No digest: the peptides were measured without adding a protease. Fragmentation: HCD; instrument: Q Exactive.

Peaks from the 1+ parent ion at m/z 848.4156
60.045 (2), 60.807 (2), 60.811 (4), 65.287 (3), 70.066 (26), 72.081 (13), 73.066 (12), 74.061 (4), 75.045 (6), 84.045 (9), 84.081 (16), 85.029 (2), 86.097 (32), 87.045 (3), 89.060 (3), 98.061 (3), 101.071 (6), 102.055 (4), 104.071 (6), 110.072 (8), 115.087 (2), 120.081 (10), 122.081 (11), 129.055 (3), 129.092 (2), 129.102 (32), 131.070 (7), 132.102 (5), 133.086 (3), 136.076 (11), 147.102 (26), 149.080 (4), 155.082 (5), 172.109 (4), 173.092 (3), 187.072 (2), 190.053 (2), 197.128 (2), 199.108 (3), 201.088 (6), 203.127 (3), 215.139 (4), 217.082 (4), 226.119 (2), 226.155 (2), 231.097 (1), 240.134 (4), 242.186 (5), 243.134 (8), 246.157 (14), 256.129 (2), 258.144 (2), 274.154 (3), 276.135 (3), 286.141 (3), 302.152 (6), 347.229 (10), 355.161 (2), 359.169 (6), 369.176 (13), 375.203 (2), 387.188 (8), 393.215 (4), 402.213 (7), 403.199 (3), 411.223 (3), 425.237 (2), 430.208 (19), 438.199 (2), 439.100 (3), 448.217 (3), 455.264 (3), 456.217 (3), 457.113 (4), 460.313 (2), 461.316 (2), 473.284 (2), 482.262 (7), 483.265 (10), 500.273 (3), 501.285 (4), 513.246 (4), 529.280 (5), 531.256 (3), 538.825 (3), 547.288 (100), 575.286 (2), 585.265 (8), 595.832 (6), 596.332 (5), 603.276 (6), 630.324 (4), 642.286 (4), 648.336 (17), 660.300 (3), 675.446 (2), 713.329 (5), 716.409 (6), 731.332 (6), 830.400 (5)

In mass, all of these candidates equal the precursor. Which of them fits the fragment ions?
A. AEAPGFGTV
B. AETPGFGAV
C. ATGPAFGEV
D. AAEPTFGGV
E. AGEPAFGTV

Option B. Compare the matched b and y ions: 4 for A, 8 for B, 2 for C, 2 for D and 2 for E.

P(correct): 0.99
Peak identities: 70.07 [imm(P)] | 72.08 [imm(V)] | 74.06 [imm(T)] | 84.05 [imm(E-H2O)] | 102.06 [imm(E)] | 120.08 [imm(F)] | 173.09 [a2] | 201.09 [b2] | 256.13 [internal-TPG] | 276.14 [internal-FGA] | 302.15 [internal-PGF] | 359.17 [internal-PGFG] | 375.20 [y4-H2O] | 393.22 [y4] | 403.20 [internal-TPGF] | 430.21 [internal-PGFGA] | 438.20 [b5-H2O] | 456.22 [b5] | 547.29 [y6] | 575.29 [a6] | 585.27 [b6-H2O] | 603.28 [b6] | 630.32 [y7-H2O] | 642.29 [b7-H2O] | 648.34 [y7] | 660.30 [b7] | 713.33 [b8-H2O] | 731.33 [b8] | 830.40 [prec-H2O]